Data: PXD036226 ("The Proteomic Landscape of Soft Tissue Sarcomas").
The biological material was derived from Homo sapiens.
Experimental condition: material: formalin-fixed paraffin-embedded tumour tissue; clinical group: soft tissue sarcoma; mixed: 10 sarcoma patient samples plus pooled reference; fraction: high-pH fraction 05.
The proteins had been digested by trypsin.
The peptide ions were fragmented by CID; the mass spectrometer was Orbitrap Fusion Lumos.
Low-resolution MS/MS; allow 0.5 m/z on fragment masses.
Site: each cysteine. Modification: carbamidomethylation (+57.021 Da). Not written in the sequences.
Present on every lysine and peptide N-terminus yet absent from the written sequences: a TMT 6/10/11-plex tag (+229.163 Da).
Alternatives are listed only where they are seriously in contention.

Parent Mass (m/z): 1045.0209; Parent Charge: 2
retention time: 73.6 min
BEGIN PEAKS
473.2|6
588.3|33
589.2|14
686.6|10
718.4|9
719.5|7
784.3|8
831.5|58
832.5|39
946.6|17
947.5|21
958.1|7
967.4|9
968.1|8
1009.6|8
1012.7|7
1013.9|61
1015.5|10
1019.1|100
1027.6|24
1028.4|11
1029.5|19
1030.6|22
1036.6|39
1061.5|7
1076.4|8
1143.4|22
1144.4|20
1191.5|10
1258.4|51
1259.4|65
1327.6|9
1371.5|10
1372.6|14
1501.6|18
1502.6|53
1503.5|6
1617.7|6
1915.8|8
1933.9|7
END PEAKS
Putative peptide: GWDSSHEDDLPVYLAR (0.99)
PTMs: only the fixed ones | Calculated mass: 2088.0115 Da | Explained intensity: 39% | Cleavages seen: 9 of 15 | Source protein: Isoform LCRMP-4 of Dihydropyrimidinase-related protein 3 (DPYSL3, Q14195-2) | Protein positions: 7-22 | Taxon: Homo sapiens | Precursor neutral mass: 2088.027 Da
Fragment annotation: 473.2 b(2)+ | 588.3 b(3)+ | 589.2 b(3)+ M+1 | 718.4 y(6)+ | 784.3 b(12)++ | 831.5 y(7)+ | 832.5 y(7)+ M+1 | 946.6 y(8)+ | 958.1 b(15)++ | 1028.4 b(7)+ | 1061.5 y(9)+ | 1143.4 b(8)+ | 1144.4 b(8)+ M+1 | 1258.4 b(9)+ | 1327.6 y(11)+ | 1371.5 b(10)+ | 1501.6 y(13)+